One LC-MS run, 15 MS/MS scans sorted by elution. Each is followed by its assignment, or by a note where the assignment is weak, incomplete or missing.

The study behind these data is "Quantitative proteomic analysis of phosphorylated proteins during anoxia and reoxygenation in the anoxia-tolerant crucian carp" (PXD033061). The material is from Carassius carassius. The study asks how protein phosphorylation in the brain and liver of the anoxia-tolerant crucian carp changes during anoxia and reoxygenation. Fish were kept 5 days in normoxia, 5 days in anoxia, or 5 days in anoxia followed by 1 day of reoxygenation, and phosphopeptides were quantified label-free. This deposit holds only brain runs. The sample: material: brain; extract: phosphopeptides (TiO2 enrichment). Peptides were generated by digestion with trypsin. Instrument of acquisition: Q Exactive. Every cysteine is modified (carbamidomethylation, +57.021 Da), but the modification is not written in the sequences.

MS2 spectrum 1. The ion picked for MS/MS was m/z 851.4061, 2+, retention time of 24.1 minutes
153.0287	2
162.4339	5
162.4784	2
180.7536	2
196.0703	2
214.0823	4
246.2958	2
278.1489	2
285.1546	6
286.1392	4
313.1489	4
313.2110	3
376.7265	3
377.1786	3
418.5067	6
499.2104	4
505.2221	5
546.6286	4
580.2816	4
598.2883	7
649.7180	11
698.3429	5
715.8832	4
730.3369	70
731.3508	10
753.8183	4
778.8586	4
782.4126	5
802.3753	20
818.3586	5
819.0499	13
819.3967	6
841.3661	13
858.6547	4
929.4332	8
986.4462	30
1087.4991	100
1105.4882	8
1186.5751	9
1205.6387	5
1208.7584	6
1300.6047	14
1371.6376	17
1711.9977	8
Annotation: nothing assigned
Suggested sequence: no peptide assigned

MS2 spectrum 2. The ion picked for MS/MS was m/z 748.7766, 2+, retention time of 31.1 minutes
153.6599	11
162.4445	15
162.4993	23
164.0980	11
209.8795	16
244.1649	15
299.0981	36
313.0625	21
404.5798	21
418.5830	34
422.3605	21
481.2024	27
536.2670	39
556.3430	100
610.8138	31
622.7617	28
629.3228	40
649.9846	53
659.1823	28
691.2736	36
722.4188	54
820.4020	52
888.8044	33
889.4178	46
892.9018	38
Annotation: nothing assigned
Suggested sequence: no peptide assigned

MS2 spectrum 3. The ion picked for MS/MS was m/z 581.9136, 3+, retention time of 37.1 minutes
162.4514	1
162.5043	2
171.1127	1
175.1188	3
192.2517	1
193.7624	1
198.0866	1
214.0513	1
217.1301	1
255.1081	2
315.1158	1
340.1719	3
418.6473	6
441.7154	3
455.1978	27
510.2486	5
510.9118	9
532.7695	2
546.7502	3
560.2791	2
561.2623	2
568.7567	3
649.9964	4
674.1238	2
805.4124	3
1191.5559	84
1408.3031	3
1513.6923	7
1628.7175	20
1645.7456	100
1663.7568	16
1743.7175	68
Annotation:
175.1188 → y1 +R
510.2486 → y4 +MFG
441.7154 → y7++ +RTD
1191.5559 → y10 +PPD
255.1081 → b2-NH3
455.1978 → b5-H3PO4
568.7567 → b11-H3PO4++
1743.7175 → parent
Suggested sequence: DRGGS(+79.97)PPDRTDMFGR
Estimated confidence: 90%
Also possible: none found
Modified residues: phosphorylation on S5
Theoretical neutral mass: 1742.7196 Da
Bonds covered: 4 of 14
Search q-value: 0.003

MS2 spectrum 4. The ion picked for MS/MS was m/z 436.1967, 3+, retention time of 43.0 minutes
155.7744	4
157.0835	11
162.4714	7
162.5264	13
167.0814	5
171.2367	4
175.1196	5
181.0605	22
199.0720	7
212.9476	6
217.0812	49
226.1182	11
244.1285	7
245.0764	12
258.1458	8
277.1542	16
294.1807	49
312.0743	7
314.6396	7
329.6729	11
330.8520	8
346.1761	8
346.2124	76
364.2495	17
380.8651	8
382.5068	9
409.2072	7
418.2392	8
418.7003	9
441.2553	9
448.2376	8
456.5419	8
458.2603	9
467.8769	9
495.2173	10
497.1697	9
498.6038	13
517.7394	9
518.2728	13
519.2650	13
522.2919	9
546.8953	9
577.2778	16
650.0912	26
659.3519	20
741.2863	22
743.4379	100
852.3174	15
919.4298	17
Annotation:
294.1807 → y2 +FK
409.2072 → y3 +D
522.2919 → y4 +L
659.3519 → y5 +H
919.4298 → y7 +ME
517.7394 → y8++ +D
277.1542 → y2-NH3
Suggested sequence: SGQDMEHLDFK
Estimated confidence: 95%
Also possible: none found
Modified residues: none
Theoretical neutral mass: 1305.5660 Da
Bonds covered: 6 of 10
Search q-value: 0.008

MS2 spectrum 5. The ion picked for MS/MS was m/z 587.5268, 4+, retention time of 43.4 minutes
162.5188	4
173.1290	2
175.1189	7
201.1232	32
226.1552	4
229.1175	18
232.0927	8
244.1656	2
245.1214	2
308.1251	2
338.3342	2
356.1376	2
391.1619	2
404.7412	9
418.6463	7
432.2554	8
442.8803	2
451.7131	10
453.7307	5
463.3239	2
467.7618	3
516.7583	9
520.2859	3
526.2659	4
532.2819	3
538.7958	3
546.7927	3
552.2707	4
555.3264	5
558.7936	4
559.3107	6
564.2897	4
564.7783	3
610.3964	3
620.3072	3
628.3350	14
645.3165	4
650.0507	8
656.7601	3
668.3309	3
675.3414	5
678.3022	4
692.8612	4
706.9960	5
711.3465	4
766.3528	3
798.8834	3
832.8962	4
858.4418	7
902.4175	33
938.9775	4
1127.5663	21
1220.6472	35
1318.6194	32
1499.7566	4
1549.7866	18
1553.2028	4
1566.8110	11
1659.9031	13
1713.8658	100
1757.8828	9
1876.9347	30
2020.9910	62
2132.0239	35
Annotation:
175.1189 → y1 +R
432.2554 → y3 +KE
902.4175 → y7
451.7131 → y7++
1127.5663 → y9 +PK
564.2897 → y9++
628.3350 → y10++ +K
692.8612 → y11++ +E
832.8962 → y13++ +S(+79.97)L
706.9960 → y17+++
229.1175 → b2 +VE
1566.8110 → y13-H3PO4
1713.8658 → y14-H3PO4
1876.9347 → y15-H3PO4
938.9775 → y15-H3PO4++
2020.9910 → y17-H3PO4
201.1232 → a2
226.1552 → KP internal
308.1251 → SGY internal
Suggested sequence: VESGYFS(+79.97)LEKPKPEEDKER
Estimated confidence: 98%
Also possible: none found
Modified residues: phosphorylation on S7
Theoretical neutral mass: 2346.0781 Da
Bonds covered: 8 of 18
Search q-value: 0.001

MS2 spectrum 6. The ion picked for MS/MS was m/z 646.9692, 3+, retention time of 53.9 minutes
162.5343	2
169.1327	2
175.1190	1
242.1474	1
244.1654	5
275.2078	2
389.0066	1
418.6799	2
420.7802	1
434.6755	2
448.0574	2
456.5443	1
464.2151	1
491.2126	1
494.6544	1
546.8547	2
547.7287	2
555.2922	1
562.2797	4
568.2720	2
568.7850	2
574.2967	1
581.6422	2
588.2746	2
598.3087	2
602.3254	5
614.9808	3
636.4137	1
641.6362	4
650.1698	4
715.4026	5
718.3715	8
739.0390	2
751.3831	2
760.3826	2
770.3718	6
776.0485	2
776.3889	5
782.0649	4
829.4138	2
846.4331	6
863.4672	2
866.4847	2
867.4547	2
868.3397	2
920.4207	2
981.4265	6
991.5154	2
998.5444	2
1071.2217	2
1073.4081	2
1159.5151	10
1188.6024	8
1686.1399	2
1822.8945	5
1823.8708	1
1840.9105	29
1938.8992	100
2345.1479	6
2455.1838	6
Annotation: nothing assigned
Suggested sequence: unidentified

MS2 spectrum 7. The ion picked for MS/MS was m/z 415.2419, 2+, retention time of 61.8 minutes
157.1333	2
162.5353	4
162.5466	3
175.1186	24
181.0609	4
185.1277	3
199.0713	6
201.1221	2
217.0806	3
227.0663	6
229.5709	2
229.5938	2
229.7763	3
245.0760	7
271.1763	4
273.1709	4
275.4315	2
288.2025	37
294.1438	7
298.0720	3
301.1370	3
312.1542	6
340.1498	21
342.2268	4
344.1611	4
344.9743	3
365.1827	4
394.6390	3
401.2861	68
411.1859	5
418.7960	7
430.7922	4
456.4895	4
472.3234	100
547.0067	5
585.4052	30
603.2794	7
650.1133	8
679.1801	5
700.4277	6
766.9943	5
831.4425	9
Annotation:
175.1186 → y1 +R
288.2025 → y2 +L
401.2861 → y3 +L
472.3234 → y4 +A
585.4052 → y5 +L
700.4277 → y6 +D
245.0760 → b2 +ED
271.1763 → y2-NH3
227.0663 → b2-H2O
340.1498 → b3-H2O
411.1859 → b4-H2O
217.0806 → a2
157.1333 → LA-CO internal
185.1277 → LA internal
Suggested sequence: EDLALLR
Estimated confidence: 98%
Also possible: none found
Modified residues: none
Theoretical neutral mass: 828.4705 Da
Bonds covered: 6 of 6
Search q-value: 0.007

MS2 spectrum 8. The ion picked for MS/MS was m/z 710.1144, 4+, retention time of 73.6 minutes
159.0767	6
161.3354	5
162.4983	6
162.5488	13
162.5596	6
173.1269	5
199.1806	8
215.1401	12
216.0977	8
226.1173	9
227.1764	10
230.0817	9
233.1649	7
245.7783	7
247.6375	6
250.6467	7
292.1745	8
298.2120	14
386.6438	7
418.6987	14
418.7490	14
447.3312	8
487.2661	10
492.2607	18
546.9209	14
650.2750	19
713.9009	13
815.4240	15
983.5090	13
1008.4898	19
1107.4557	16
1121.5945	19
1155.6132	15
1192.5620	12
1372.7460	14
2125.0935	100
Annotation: nothing assigned
Suggested sequence: unidentified

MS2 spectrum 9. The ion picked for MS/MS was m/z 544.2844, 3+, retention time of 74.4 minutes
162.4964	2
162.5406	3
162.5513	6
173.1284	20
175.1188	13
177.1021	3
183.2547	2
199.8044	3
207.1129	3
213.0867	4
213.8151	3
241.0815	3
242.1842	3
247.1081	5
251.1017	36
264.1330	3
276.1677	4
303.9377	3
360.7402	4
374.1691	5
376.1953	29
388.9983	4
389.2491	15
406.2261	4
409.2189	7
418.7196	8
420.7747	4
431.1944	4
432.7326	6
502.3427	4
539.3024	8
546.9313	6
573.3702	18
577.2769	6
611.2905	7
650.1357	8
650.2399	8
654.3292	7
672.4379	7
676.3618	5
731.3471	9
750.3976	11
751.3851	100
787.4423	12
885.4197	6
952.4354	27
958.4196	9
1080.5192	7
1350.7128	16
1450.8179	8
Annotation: nothing assigned
Suggested sequence: unassigned

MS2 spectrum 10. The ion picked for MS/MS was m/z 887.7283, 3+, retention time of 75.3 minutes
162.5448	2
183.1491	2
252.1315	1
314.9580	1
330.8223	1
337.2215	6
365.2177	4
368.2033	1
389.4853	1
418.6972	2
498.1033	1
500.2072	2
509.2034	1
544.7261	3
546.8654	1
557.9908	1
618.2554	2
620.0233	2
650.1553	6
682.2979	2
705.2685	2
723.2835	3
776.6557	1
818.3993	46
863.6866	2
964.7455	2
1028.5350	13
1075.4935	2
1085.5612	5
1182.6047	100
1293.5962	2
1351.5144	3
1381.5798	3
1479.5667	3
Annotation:
818.3993 → y9
1028.5350 → y11 +PI
1085.5612 → y12 +G
1182.6047 → y13 +P
1351.5144 → b12
1479.5667 → b13 +Q
368.2033 → b4-H3PO4
723.2835 → b7-H3PO4
1381.5798 → b13-H3PO4
365.2177 → PGPI internal
Suggested sequence: ARS(+79.97)ASTS(+79.97)PSQAFQPGPIPSSGAGSQK
Estimated confidence: 35%
Also possible: ARSAS(+79.97)TS(+79.97)PSQAFQPGPIPSSGAGSQK 15%; ARS(+79.97)AS(+79.97)TSPSQAFQPGPIPSSGAGSQK 10%; ARSAST(+79.97)S(+79.97)PSQAFQPGPIPSSGAGSQK 10%; anything else 30%
Localization is not certain.

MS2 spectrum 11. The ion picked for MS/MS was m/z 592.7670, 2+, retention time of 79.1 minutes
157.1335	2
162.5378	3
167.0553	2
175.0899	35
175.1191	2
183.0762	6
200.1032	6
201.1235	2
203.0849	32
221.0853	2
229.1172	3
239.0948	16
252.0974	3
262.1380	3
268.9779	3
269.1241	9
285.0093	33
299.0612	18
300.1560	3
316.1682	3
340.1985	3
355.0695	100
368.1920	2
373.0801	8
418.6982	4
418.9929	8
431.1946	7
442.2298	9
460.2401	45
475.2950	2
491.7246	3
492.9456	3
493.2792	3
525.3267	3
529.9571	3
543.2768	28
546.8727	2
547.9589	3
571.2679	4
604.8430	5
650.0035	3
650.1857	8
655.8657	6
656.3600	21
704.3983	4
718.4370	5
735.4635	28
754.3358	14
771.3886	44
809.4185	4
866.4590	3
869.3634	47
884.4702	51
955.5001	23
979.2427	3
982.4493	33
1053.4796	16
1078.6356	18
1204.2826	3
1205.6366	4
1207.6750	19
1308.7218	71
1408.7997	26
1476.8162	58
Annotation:
262.1380 → y2 +DK
460.2401 → y4 +PT
754.3358 → y6 +LT(+79.97)
869.3634 → y7 +D
982.4493 → y8 +L
491.7246 → y8++
1053.4796 → y9 +A
203.0849 → b2 +MA
316.1682 → b3 +L
431.1946 → b4 +D
442.2298 → y4-H2O
543.2768 → y5-H3PO4
656.3600 → y6-H3PO4
771.3886 → y7-H3PO4
884.4702 → y8-H3PO4
955.5001 → y9-H3PO4
175.0899 → a2
201.1235 → LD-CO internal
229.1172 → LD internal
300.1560 → ALD internal
Suggested sequence: MALDLT(+79.97)PTDK
Estimated confidence: 99%
Also possible: none found
Modified residues: phosphorylation on T6
Theoretical neutral mass: 1183.5196 Da
Bonds covered: 6 of 9
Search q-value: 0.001

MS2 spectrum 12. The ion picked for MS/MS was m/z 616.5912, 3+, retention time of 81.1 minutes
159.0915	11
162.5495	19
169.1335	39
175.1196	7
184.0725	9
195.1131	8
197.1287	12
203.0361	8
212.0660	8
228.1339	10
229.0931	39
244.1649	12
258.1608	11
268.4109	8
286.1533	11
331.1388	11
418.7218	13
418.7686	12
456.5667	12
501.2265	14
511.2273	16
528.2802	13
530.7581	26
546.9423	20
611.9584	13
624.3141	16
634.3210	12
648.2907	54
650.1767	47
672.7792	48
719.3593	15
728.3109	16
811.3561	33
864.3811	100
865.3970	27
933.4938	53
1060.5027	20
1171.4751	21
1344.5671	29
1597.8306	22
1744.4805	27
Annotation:
501.2265 → y4
648.2907 → y5 +F
811.3561 → y6 +Y
1344.5671 → y10
672.7792 → y10++
229.0931 → b2 +NN
212.0660 → b2-NH3
Suggested sequence: NNFQPECFYFGCHK
Estimated confidence: 90%
Also possible: none found
Modified residues: only the fixed ones
Theoretical neutral mass: 1846.7556 Da
Bonds covered: 5 of 13
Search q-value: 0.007

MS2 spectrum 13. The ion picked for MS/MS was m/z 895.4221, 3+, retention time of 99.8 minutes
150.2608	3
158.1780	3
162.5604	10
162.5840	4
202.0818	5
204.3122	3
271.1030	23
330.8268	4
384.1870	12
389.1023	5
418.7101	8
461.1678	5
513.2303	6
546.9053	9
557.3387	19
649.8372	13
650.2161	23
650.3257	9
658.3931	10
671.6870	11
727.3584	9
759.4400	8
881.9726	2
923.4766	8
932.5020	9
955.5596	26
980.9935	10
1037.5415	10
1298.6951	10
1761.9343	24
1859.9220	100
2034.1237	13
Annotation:
557.3387 → y5
658.3931 → y6 +T
759.4400 → y7 +T
955.5596 → y9 +PV
1859.9220 → y17
980.9935 → y18++ +T
1037.5415 → y19++ +L
202.0818 → b2 +SN
1761.9343 → y17-H3PO4
271.1030 → b3-H3PO4
384.1870 → b4-H3PO4
513.2303 → b5-H3PO4
727.3584 → b7-H3PO4
Suggested sequence: SNS(+79.97)LELTPSNTPQLS(+79.97)PVTTPANKK
Estimated confidence: 60%
Also possible: SNS(+79.97)LELTPSNT(+79.97)PQLSPVTTPANKK 15%; SNS(+79.97)LELTPS(+79.97)NTPQLSPVTTPANKK 5%; anything else 20%
Localization is not certain.

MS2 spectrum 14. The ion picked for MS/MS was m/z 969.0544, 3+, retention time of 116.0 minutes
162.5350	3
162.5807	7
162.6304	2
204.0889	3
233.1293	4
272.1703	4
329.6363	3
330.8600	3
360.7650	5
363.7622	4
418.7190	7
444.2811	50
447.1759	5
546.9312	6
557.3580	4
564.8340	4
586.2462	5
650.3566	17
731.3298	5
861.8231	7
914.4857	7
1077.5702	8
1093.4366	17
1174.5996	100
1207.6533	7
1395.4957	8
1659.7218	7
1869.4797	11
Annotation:
444.2811 → y4
557.3580 → y5 +I
914.4857 → y8 +NEN
1077.5702 → y9 +Y
1174.5996 → y10 +P
447.1759 → b8-H2O++
731.3298 → PYNENI internal
Suggested sequence: KQGS(+79.97)IDSDMEDS(+79.97)DYPYNENIPSIK
Estimated confidence: 15%
Also possible: KQGS(+79.97)IDS(+79.97)DMEDSDYPYNENIPSIK 15%; KQGSIDS(+79.97)DMEDS(+79.97)DYPYNENIPSIK 15%; anything else 55%
Localization is not certain.

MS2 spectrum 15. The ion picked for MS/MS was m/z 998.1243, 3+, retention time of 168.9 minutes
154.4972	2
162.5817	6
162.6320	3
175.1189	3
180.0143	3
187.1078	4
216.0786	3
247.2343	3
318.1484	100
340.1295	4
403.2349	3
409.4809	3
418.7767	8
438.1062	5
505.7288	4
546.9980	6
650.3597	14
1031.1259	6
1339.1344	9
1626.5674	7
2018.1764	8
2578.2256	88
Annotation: nothing assigned
Suggested sequence: not identified